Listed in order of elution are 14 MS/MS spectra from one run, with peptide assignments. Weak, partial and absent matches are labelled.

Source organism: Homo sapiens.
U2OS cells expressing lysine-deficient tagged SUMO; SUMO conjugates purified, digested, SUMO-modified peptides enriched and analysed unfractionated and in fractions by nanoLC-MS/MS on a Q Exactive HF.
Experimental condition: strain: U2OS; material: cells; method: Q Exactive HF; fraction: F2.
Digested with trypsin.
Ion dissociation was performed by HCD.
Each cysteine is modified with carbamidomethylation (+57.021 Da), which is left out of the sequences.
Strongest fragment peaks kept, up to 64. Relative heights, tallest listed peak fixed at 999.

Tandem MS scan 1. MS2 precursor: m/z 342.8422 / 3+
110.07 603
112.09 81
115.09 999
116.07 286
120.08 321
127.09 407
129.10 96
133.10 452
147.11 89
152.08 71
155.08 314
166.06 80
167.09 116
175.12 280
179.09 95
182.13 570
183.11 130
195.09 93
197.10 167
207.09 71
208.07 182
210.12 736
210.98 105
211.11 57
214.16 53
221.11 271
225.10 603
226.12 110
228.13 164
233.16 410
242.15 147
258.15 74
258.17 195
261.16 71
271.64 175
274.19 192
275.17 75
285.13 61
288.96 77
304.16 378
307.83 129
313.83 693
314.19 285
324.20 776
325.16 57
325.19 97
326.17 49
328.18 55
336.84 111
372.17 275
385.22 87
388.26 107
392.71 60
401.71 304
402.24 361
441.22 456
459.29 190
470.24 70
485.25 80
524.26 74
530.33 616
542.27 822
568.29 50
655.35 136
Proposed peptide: SHFITHER, fairly confident
Share of listed intensity explained: 40%
Backbone bonds with an ion: 7 of 7
Fragment matches: immonium H 110.07 | immonium R-NH3 112.09 | immonium F 120.08 | y1 175.12 | a2 197.10 | b2-H2O 207.09 | y3++ 221.11 | b2 225.10 | y4++ 271.64 | y2 304.16 | y7+++ 313.83 | y5++ 328.18 | prec-H2O+++ 336.84 | b3 372.17 | y6-H2O++ 392.71 | y6++ 401.71 | y3 441.22 | y7++ 470.24 | b4 485.25 | y4-H2O 524.26 | y4 542.27 | b5-H2O 568.29 | y5 655.35

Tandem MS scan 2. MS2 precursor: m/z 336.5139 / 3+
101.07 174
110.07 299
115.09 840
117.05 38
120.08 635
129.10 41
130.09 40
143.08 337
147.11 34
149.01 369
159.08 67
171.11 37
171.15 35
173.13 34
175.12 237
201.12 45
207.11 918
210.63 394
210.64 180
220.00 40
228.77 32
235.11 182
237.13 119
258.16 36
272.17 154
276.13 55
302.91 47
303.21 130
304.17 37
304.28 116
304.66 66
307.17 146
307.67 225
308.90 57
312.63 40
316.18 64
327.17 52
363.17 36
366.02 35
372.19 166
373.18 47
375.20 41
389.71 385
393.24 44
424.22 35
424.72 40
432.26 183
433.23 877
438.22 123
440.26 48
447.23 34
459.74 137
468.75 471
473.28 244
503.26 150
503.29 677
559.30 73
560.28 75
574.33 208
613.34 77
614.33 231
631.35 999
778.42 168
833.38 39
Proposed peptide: AASFQAERK, confident
Share of listed intensity explained: 68%
Backbone bonds with an ion: 8 of 8
Fragment matches: immonium Q 101.07 | a2 115.09 | immonium F 120.08 | y1-H2O 129.10 | y1-NH3 130.09 | b2 143.08 | y1 147.11 | internal AS 159.08 | internal SF-CO 207.11 | internal SF 235.11 | internal FQ 276.13 | y2 303.21 | y5-H2O++ 307.17 | y5-NH3++ 307.67 | y5++ 316.18 | internal SFQ 363.17 | y6++ 389.71 | y7-H2O++ 424.22 | y7-NH3++ 424.72 | y3 432.26 | y7++ 433.23 | y8-H2O++ 459.74 | y8++ 468.75 | y4 503.29 | y5-H2O 613.34 | y5-NH3 614.33 | y5 631.35 | y6 778.42

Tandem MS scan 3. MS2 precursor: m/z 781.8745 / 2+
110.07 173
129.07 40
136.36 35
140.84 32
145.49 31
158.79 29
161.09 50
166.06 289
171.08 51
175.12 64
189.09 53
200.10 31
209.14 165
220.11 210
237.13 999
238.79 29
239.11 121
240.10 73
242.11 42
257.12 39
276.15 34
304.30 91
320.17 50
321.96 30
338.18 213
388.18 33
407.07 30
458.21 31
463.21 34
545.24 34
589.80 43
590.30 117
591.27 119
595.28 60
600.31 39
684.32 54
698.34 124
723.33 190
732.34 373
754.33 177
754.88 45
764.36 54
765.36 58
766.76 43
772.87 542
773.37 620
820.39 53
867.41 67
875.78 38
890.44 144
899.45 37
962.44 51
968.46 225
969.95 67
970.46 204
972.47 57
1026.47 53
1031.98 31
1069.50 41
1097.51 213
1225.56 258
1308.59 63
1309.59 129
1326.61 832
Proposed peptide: VHTQETLYQCQR, confident
Share of listed intensity explained: 69%
Backbone bonds with an ion: 10 of 11
Fragment matches: immonium H 110.07 | y1 175.12 | a2 209.14 | b2 237.13 | internal HT 239.11 | b3-H2O 320.17 | b3 338.18 | y3 463.21 | y4 591.27 | b5 595.28 | y11-H2O++ 723.33 | y11++ 732.34 | y5 754.33 | prec-H2O++ 772.87 | prec-H2O++ isotope 773.37 | y6 867.41 | y7 968.46 | b8 972.47 | y8 1097.51 | y9 1225.56 | y10-H2O 1308.59 | y10-NH3 1309.59 | y10 1326.61

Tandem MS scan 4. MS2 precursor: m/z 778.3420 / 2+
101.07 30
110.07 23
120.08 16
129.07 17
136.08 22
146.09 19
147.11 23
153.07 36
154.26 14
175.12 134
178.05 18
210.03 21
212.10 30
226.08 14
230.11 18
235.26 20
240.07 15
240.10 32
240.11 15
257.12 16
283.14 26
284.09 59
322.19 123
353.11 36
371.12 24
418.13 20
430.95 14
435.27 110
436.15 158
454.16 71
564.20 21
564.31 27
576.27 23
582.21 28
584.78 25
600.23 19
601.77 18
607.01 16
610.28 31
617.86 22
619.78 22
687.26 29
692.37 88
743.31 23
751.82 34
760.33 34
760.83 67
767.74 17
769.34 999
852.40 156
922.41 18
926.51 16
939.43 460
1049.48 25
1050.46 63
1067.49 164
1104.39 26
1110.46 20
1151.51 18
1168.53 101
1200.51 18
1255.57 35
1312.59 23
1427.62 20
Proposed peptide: QN[Deamidated]GSTQSCQELFR, confident
Share of listed intensity explained: 74%
Backbone bonds with an ion: 12 of 12
Fragment matches: a1 101.07 | immonium F 120.08 | y1 175.12 | internal TQ-H2O 212.10 | b2-H2O 226.08 | internal TQ 230.11 | b3-NH3 284.09 | y2 322.19 | b4-NH3 371.12 | y3 435.27 | y4 564.31 | y9++ 584.78 | b6-NH3 600.23 | y10-NH3++ 619.78 | b7-NH3 687.26 | y5 692.37 | prec-H2O++ 769.34 | y6 852.40 | y7-NH3 922.41 | y7 939.43 | y8-H2O 1049.48 | y8-NH3 1050.46 | y8 1067.49 | b10-NH3 1104.39 | y9-NH3 1151.51 | y9 1168.53 | y10 1255.57 | y11 1312.59 | y12 1427.62

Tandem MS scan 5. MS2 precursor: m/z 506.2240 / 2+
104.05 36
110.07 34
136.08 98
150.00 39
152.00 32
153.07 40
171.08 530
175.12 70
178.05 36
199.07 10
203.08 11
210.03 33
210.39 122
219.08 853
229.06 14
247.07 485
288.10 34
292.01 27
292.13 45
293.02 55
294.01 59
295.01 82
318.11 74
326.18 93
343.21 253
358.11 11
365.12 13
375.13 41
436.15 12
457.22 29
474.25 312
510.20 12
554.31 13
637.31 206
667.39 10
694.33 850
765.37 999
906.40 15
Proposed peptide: DMAGYMPAR, confident
Share of listed intensity explained: 79%
Backbone bonds with an ion: 6 of 8
Fragment matches: immonium M 104.05 | immonium Y 136.08 | y1 175.12 | internal MA 203.08 | a2 219.08 | b2-H2O 229.06 | b2 247.07 | internal AGY 292.13 | b3 318.11 | y3-NH3 326.18 | y3 343.21 | b4 375.13 | y4-NH3 457.22 | y4 474.25 | y5 637.31 | y6 694.33 | y7 765.37

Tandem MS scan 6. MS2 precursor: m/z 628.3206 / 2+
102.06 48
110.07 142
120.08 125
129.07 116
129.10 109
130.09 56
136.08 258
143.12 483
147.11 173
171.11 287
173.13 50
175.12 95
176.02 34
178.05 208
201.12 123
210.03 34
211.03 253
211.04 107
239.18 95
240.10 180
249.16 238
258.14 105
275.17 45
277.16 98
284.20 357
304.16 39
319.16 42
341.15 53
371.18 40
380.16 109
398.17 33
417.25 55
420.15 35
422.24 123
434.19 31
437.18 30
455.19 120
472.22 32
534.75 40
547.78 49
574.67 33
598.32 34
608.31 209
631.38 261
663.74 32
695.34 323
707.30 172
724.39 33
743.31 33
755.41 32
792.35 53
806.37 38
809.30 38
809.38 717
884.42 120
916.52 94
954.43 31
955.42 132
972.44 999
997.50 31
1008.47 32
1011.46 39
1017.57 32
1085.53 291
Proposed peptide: GIIYNSGEFQK, confident
Share of listed intensity explained: 63%
Backbone bonds with an ion: 8 of 10
Fragment matches: immonium E 102.06 | immonium F 120.08 | y1-H2O 129.10 | y1-NH3 130.09 | immonium Y 136.08 | a2 143.12 | y1 147.11 | b2 171.11 | internal IY-CO 249.16 | y2-NH3 258.14 | y2 275.17 | internal IY 277.16 | b3 284.20 | y3 422.24 | y9-NH3++ 534.75 | y5 608.31 | y6 695.34 | y7-NH3 792.35 | y7 809.38 | y8-H2O 954.43 | y8-NH3 955.42 | y8 972.44 | y9 1085.53

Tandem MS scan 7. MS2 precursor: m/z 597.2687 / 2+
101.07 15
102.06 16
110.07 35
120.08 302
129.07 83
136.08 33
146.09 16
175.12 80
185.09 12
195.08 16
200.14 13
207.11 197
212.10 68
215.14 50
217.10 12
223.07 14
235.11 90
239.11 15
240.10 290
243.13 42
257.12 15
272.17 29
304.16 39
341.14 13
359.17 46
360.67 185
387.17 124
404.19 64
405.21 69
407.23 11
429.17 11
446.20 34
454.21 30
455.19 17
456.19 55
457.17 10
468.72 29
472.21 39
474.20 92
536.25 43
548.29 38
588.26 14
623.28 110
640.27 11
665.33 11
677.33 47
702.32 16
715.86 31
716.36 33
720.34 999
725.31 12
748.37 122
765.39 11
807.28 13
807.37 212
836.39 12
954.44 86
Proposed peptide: [Gln->pyro-Glu]-QQFSPSMTER, confident
Share of listed intensity explained: 81%
Backbone bonds with an ion: 8 of 9
Fragment matches: immonium Q 101.07 | immonium E 102.06 | immonium F 120.08 | y1 175.12 | internal SP 185.09 | internal FS-CO 207.11 | a2 212.10 | internal FS-H2O 217.10 | b2-NH3 223.07 | internal FS 235.11 | b2 240.10 | y2 304.16 | a3 359.17 | y6++ 360.67 | b3 387.17 | y7++ 404.19 | y3 405.21 | a4 446.20 | b4-H2O 456.19 | b4-NH3 457.17 | y8-H2O++ 468.72 | b4 474.20 | y4 536.25 | prec-H2O++ 588.26 | y5 623.28 | b6-H2O 640.27 | y6-H2O 702.32 | y6 720.34 | y7 807.37 | y8 954.44

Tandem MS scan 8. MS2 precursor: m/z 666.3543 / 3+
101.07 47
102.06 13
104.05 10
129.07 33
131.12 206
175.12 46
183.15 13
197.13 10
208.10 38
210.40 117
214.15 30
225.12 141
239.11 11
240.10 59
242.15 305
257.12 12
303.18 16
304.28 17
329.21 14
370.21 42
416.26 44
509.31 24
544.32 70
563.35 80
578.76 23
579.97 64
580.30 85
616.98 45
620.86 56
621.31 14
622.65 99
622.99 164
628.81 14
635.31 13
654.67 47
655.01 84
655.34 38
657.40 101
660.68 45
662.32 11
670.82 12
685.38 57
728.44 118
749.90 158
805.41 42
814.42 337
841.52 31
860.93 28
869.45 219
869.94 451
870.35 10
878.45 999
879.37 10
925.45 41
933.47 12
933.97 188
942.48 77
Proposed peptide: LQQEEEDRQLALQLQR, confident
Share of listed intensity explained: 75%
Backbone bonds with an ion: 14 of 15
Fragment matches: immonium Q 101.07 | immonium E 102.06 | y1 175.12 | a2 214.15 | b2-NH3 225.12 | b2 242.15 | internal QQ 257.12 | y2 303.18 | y5++ 329.21 | b3 370.21 | y3 416.26 | y4 544.32 | y9++ 563.35 | b9++ 578.76 | y10++ 620.86 | b10++ 635.31 | y5 657.40 | prec-NH3+++ 660.68 | b11-NH3++ 662.32 | b11++ 670.82 | y11++ 685.38 | y6 728.44 | y12++ 749.90 | y13-H2O++ 805.41 | y13++ 814.42 | y7 841.52 | y14-H2O++ 869.45 | y14-NH3++ 869.94 | y14++ 878.45 | y15-H2O++ 933.47 | y15-NH3++ 933.97 | y15++ 942.48

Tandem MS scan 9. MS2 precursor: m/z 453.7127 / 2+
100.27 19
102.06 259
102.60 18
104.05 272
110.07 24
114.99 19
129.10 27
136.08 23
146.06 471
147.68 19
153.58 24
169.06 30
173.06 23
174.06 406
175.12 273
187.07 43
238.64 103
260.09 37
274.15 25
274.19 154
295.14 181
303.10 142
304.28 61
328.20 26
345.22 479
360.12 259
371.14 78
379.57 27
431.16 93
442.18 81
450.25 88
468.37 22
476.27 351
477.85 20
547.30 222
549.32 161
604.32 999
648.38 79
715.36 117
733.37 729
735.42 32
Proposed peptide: [Acetyl]-MEGAMAVR, confident
Share of listed intensity explained: 84%
Backbone bonds with an ion: 7 of 7
Fragment matches: immonium E 102.06 | immonium M 104.05 | a1 146.06 | internal EG-H2O 169.06 | b1 174.06 | y1 175.12 | internal EG 187.07 | y4++ 238.64 | y5++ 274.15 | y2 274.19 | b2 303.10 | y3-NH3 328.20 | y3 345.22 | b3 360.12 | b4 431.16 | y4 476.27 | y5 547.30 | y6 604.32 | y7-H2O 715.36 | y7 733.37

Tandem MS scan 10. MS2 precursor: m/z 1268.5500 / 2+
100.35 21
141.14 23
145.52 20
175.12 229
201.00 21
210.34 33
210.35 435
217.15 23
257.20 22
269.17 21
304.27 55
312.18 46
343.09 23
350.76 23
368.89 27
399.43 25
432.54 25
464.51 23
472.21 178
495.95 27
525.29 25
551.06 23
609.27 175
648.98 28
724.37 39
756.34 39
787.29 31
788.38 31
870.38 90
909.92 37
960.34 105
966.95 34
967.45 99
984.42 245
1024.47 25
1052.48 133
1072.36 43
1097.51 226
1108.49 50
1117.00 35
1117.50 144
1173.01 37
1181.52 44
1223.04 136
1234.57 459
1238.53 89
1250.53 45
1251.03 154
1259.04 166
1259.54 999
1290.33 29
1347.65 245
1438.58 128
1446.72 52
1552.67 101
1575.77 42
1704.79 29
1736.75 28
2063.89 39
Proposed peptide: [Carbamyl]-MEEGNNNEEVIHLNNFHCHR, confident
Share of listed intensity explained: 62%
Backbone bonds with an ion: 18 of 19
Fragment matches: y1 175.12 | y2 312.18 | y3 472.21 | y4 609.27 | y5 756.34 | y12++ 788.38 | y6 870.38 | y14++ 909.92 | y15++ 966.95 | y7 984.42 | y17++ 1052.48 | b9-H2O 1072.36 | y8 1097.51 | y18-NH3++ 1108.49 | y18++ 1117.00 | y19-NH3++ 1173.01 | y19++ 1181.52 | y9 1234.57 | prec-H2O++ 1259.54 | y10 1347.65 | y11 1446.72 | b13 1552.67 | y12 1575.77 | y13 1704.79

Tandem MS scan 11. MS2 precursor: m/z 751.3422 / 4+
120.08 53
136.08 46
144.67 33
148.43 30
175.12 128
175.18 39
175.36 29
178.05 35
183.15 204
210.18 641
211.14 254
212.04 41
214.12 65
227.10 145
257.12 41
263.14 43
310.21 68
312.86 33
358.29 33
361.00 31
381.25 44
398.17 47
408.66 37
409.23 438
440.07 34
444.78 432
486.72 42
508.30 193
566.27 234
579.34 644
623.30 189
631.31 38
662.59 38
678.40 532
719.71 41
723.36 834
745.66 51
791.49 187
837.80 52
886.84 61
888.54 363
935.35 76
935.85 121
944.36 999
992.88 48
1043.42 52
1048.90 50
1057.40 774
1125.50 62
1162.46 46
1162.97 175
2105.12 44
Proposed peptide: VNNPDHSTYHDFDDDDPEPLVAVPHR via the M+1 peak, fairly confident
Share of listed intensity explained: 66%
Backbone bonds with an ion: 11 of 25
Fragment matches: immonium F 120.08 | immonium Y 136.08 | y1 175.12 | internal PL-CO 183.15 | internal PL 211.14 | b2 214.12 | internal PE 227.10 | internal PLV 310.21 | internal PLVA 381.25 | y3 409.23 | y8++ 444.78 | y4 508.30 | y5 579.34 | y6 678.40 | y7 791.49 | b15++ 886.84 | y8 888.54 | b16-H2O++ 935.35 | b16-H2O++ isotope 935.85 | b16++ 944.36 | b17++ 992.88 | b18-NH3++ 1048.90 | b18++ 1057.40

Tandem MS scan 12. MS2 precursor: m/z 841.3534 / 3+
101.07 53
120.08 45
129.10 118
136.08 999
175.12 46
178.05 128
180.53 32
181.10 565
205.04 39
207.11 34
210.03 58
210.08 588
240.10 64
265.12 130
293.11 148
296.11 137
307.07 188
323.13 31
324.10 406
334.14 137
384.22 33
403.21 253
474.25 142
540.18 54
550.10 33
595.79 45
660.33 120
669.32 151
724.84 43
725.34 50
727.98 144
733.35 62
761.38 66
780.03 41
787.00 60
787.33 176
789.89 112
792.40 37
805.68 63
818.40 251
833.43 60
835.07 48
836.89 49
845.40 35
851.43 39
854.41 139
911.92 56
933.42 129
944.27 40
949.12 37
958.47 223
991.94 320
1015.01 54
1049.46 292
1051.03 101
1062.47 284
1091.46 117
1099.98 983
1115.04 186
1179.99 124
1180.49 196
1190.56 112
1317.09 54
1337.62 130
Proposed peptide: YCTDCDEIQFKEDGTWAPMR, confident
Share of listed intensity explained: 62%
Backbone bonds with an ion: 18 of 19
Fragment matches: immonium Q 101.07 | immonium F 120.08 | immonium Y 136.08 | y1 175.12 | a2 296.11 | b2 324.10 | y3 403.21 | y4 474.25 | b4 540.18 | y10++ 595.79 | y5 660.33 | y11++ 669.32 | y12-NH3++ 724.84 | y12-NH3++ isotope 725.34 | y12++ 733.35 | y6 761.38 | y19+++ 787.00 | y13++ 789.89 | y7 818.40 | y14-H2O++ 845.40 | y14++ 854.41 | y15++ 911.92 | y8 933.42 | b7 944.27 | y16++ 991.94 | y17++ 1049.46 | y9 1062.47 | y18-NH3++ 1091.46 | y18++ 1099.98 | y19++ 1179.99 | y19++ isotope 1180.49 | y10 1190.56 | y11 1337.62

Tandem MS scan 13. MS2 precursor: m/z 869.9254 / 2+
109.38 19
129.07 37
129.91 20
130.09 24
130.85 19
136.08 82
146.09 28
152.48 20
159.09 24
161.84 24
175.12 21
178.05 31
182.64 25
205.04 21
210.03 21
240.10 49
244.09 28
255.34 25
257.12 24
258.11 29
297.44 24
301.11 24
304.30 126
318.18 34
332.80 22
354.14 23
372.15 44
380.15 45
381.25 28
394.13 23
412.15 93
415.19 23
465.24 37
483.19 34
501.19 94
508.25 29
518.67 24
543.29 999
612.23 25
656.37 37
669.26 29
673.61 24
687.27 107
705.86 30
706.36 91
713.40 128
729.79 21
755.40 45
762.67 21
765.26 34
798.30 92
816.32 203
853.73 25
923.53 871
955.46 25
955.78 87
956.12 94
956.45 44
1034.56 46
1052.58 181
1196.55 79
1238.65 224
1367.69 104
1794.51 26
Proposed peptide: GDAGAEWEPLGIPQGNK, confident
Share of listed intensity explained: 72%
Backbone bonds with an ion: 10 of 16
Fragment matches: internal AG 129.07 | y1-NH3 130.09 | immonium W 159.09 | internal GAE-H2O 240.10 | b3 244.09 | internal GAE 258.11 | b4 301.11 | y3 318.18 | b5-H2O 354.14 | b5 372.15 | internal PLGI 381.25 | b6-H2O 483.19 | b6 501.19 | y5 543.29 | y6 656.37 | b7-H2O 669.26 | b7 687.27 | y7 713.40 | b8-H2O 798.30 | b8 816.32 | y9 923.53 | y10-H2O 1034.56 | y10 1052.58 | b12 1196.55 | y11 1238.65 | y12 1367.69

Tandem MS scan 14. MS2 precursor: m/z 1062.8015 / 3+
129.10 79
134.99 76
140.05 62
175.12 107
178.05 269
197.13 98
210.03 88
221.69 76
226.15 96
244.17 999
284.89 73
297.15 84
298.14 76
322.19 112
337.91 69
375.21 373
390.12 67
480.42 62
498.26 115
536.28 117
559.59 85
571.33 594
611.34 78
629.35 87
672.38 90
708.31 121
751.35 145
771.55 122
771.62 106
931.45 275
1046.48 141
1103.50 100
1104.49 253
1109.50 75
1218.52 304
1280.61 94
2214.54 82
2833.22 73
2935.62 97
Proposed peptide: EVSSLLSYTQDLTGDGDGEDGDGSDTPVMPK via the M+1 peak, leaning; or EVSSLLSYTQ[Deamidated]DLTGDGDGEDGDGSDTPVMPK, doubtful
Fragment matches (first sequence): y1-H2O 129.10 | internal PV 197.13 | y2-H2O 226.15 | y2 244.17 | b3-H2O 298.14 | y3 375.21 | b5-H2O 498.26 | y5 571.33 | b6-H2O 611.34 | b6 629.35 | y6 672.38 | y9 931.45 | y10 1046.48 | y11 1103.50 | y12 1218.52